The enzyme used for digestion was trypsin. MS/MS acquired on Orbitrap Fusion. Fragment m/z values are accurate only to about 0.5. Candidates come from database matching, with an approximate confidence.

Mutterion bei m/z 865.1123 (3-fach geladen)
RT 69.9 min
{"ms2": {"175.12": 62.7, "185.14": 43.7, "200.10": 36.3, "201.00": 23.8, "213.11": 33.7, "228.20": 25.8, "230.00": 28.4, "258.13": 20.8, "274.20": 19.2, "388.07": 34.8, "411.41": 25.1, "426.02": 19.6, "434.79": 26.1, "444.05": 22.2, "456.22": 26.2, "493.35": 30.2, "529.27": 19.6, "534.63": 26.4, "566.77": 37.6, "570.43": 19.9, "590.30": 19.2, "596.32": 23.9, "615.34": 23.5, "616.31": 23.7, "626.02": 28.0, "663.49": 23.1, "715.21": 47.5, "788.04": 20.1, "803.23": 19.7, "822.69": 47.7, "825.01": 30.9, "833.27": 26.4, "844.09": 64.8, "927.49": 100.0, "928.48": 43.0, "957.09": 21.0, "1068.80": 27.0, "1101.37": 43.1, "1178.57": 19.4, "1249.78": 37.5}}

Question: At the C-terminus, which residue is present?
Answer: It is arginine (R).

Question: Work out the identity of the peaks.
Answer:
y1: 175.12
y2: 274.20
y6: 715.21
y8: 927.49
y10: 1178.57
y11: 1249.78
b4: 456.22
b8++: 444.05
b9++: 493.35
b10++: 566.77
b15-H2O++: 825.01
b11++ or y11-H2O++: 616.31
y8 M+1: 928.48

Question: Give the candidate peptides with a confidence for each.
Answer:
1. RGELPM(+15.99)SVVM(+15.99)VIANHPDLAEQVR (firm)

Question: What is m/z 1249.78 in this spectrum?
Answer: m/z 1249.78 corresponds to y11, i.e. the last 11 residues (ANHPDLAEQVR), charge 1+.

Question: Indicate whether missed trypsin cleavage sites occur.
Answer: 1 altogether: after R1.